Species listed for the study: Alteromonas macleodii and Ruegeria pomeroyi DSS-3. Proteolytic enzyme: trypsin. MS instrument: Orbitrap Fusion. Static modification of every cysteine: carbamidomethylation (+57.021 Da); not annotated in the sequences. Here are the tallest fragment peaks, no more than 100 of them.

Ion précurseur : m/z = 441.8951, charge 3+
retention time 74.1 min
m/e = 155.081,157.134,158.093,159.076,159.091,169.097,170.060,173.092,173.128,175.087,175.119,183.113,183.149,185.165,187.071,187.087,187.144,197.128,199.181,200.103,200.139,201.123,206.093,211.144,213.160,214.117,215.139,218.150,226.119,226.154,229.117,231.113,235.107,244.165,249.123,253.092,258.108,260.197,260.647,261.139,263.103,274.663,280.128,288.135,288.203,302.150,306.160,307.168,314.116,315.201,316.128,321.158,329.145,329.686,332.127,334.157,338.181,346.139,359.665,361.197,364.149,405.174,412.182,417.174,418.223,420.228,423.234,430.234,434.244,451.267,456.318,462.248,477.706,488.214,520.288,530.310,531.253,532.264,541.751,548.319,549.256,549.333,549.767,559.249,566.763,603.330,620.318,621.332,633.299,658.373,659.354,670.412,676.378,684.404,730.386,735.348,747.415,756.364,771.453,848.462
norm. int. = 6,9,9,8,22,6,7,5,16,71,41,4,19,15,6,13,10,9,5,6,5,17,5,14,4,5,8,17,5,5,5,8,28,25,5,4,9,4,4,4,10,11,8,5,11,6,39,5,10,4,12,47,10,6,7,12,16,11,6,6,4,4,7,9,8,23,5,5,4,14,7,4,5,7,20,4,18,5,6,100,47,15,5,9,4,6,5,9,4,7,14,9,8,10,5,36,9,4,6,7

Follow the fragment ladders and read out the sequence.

The precursor m/z of 441.8951 at charge 3+ translates to a neutral mass of 1322.663 Da.

From a start of water plus a proton (19.018), the y ions read from the C-terminal end:
y1 175.119: +156.101 = R
y2 338.181: +163.062 = Y
y3 451.267: +113.086 = L/I
y4 548.319: +97.052 = P
y5 676.378: +128.059 = Q
y6 747.415: +71.037 = A
y7 848.462: +101.047 = T
Interval from the last y ion to the full peptide (MH+): 475.21 = an open gap

b ladder from the N-terminus, baseline proton = 1.007:
b 214.117: +213.110 = a gap consistent with G + R, or N + V
b 329.145: +115.028 = D

Given the precursor mass, the b ion at 329.145 and the y ion at 848.462 break bonds that are 147.07 apart: F

Combined: [213.110]DFTAQPLYR. These steps give only the mass of each gap. L stands for leucine or isoleucine, which have the same mass.

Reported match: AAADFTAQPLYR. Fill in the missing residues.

213.110 = AAA (calculated 213.111)
Calculated mass 1322.662 Da; observed 1322.663 Da.

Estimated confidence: 99%
Peaks accounted for: y(1)-NH3 at 158.093, y(1) at 175.119, b(3) at 214.117, AAD internal at 258.108, y(4)++ at 274.663, y(2)-NH3 at 321.158, b(4) at 329.145, y(2) at 338.181, DFT-H2O internal at 346.139, DFT internal at 364.149, AADF internal at 405.174, y(3)-NH3 at 434.244, y(3) at 451.267, y(4)-H2O at 530.310, y(4) at 548.319, b(6)-H2O at 559.249, y(5)-NH3 at 659.354, y(5) at 676.378, y(6)-NH3 at 730.386, y(6) at 747.415, y(7) at 848.462